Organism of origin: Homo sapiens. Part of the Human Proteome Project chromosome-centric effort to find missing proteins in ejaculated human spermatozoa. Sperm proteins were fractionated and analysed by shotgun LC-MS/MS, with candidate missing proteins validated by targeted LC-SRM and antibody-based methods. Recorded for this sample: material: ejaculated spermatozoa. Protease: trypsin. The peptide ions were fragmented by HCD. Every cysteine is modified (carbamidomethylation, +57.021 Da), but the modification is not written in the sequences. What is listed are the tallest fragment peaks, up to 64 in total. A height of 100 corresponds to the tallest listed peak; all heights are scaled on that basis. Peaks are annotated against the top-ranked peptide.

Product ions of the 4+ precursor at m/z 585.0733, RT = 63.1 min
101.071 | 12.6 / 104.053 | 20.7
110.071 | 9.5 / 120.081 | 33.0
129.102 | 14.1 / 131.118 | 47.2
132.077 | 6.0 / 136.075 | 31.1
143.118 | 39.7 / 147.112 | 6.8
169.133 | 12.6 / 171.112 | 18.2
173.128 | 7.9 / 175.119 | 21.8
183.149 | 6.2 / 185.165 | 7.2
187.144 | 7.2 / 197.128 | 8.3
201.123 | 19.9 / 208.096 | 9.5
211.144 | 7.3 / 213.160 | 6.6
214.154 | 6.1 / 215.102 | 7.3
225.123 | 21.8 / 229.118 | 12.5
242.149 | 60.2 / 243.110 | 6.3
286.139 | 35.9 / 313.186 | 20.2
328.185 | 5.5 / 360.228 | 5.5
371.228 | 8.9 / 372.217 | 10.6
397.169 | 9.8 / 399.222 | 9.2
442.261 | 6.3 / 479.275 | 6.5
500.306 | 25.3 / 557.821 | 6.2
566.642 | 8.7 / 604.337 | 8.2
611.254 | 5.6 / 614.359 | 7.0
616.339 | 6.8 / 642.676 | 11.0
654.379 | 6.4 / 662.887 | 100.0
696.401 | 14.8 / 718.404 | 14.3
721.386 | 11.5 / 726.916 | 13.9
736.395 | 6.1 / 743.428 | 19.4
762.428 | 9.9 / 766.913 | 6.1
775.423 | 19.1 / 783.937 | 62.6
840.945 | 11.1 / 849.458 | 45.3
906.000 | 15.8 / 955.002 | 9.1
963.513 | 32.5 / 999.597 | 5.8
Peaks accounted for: 175.119 -> y1, 999.597 -> y8, 500.306 -> y8^2, 557.821 -> y9^2, 372.217 -> y9^3, 614.359 -> y10^2, 662.887 -> y11^2, 442.261 -> y11^3, 726.916 -> y12^2, 783.937 -> y13^2, 849.458 -> y14^2, 566.642 -> y14^3, 906.000 -> y15^2, 604.337 -> y15^3, 963.513 -> y16^2, 642.676 -> y16^3, 242.149 -> b2, 313.186 -> b3, 654.379 -> y11-NH3^2, 718.404 -> y12-NH3^2, 775.423 -> y13-NH3^2, 840.945 -> y14-NH3^2, 955.002 -> y16-NH3^2, 225.123 -> b2-NH3, 214.154 -> a2, 143.118 -> int AV-CO, 171.112 -> int AV, 183.149 -> int PL-CO, 185.165 -> int VL-CO, 201.123 -> int DL-CO, 211.144 -> int PL, 213.160 -> int VL, 215.102 -> int VD, 229.118 -> int DL, 243.110 -> int NQ, 286.139 -> int AVD, 328.185 -> int VDL, 399.222 -> int AVDL, 101.071 -> Q immonium, 104.053 -> M immonium
Candidate: LQAVDLMNQPLDKVLEQARR 99%
Modifications: none
Formula: C100H173N31O31S
Error: +0.3 ppm
Matched intensity: 72%
Order not fixed by the main ion series: L1-Q2, K13-R19